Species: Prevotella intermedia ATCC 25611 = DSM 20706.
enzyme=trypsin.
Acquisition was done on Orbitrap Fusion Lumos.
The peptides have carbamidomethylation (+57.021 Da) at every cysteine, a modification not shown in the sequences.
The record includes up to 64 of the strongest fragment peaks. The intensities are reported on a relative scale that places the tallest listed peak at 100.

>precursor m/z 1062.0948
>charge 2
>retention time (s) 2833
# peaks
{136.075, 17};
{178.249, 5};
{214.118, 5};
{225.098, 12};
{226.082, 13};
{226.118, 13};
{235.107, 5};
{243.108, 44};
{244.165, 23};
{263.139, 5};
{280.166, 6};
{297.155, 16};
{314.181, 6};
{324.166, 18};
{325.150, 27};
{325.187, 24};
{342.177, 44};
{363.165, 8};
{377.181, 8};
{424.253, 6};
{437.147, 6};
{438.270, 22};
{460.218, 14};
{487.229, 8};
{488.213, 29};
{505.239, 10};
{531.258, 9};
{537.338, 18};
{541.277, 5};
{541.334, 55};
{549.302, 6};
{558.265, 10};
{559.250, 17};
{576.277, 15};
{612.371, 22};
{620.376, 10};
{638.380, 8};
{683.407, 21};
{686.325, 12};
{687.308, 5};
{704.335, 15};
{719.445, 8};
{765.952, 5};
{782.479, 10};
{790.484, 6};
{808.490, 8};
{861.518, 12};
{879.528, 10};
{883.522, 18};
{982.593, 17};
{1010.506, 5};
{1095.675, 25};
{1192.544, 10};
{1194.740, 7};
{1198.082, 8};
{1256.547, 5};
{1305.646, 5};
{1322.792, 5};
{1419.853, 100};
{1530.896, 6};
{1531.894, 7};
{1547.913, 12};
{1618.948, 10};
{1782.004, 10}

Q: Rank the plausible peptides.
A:
1. QNVYAQPQVIVTVAAPSLPK - very high, 99%

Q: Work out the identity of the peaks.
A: {"244.165": "y2+", "541.334": "y5+", "612.371": "y6+", "683.407": "y7+", "782.479": "y8+", "883.522": "y9+", "982.593": "y10+", "1095.675": "y11+", "1194.740": "y12+", "1322.792": "y13+", "1419.853": "y14+", "1547.913": "y15+", "1618.948": "y16+", "1782.004": "y17+", "243.108": "b2+", "342.177": "b3+", "505.239": "b4+", "576.277": "b5+", "704.335": "b6+", "1530.896": "y15-NH3+", "765.952": "y15-NH3++", "225.098": "b2-H2O+", "226.082": "b2-NH3+", "324.166": "b3-H2O+", "325.150": "b3-NH3+", "487.229": "b4-H2O+", "488.213": "b4-NH3+", "558.265": "b5-H2O+", "559.250": "b5-NH3+", "686.325": "b6-H2O+", "687.308": "b6-NH3+", "1010.506": "b9-H2O+", "314.181": "a3+", "214.118": "internal-NV", "226.118": "internal-QP", "235.107": "internal-YA", "263.139": "internal-VY", "297.155": "internal-AQP", "325.187": "internal-PQV", "363.165": "internal-YAQ", "377.181": "internal-NVY", "438.270": "internal-PQVI", "460.218": "internal-YAQP", "537.338": "internal-PQVIV", "136.075": "Imm-Y", "1531.894": "y15-NH3+ isotope"}

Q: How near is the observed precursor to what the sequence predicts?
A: Using the theoretical m/z of 1062.0966, one obtains an error of -1.7 ppm.

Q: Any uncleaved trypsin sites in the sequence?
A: No site was missed.